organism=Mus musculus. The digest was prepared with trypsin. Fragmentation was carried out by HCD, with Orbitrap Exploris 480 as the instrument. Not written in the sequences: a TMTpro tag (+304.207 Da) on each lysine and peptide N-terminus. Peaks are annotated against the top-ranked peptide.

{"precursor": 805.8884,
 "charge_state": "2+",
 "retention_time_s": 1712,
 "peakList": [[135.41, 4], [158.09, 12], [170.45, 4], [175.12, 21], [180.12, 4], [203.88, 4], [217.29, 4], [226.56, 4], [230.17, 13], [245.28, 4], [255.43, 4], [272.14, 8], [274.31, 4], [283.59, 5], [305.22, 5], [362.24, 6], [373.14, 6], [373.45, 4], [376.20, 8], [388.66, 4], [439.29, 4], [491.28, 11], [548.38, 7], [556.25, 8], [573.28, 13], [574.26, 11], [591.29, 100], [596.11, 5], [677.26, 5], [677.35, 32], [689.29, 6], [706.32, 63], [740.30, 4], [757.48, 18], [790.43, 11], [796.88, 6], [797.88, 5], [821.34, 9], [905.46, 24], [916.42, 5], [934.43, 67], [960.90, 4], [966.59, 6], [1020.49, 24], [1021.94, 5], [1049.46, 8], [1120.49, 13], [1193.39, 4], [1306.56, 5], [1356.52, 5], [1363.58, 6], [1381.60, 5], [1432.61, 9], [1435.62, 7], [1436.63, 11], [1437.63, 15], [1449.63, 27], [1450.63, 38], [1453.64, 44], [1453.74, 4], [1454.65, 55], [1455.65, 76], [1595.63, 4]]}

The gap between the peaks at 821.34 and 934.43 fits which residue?
Observed 113.09, residue mass 113.08, matched to leucine or isoleucine (L/I).

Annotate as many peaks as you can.
- y1-17, 158.09
- y1, 175.12
- y2-17, 272.14
- whole tag, 305.22
- b1, 362.24
- y3, 376.20
- b2, 491.28
- y5-18, 573.28
- y5-17, 574.26
- y5, 591.29
- b4, 677.35
- y6-17, 689.29
- y6, 706.32
- b5, 790.43
- precursor-18^2, 796.88
- y7, 821.34
- b6, 905.46
- y8-18, 916.42
- y8, 934.43
- b7, 1020.49
- y9, 1049.46
- y10, 1120.49

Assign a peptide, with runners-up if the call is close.
GEADLDDQSSNR
Estimated probability: 0.99

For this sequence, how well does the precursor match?
Error +7.3 ppm vs. calculated m/z 805.8825.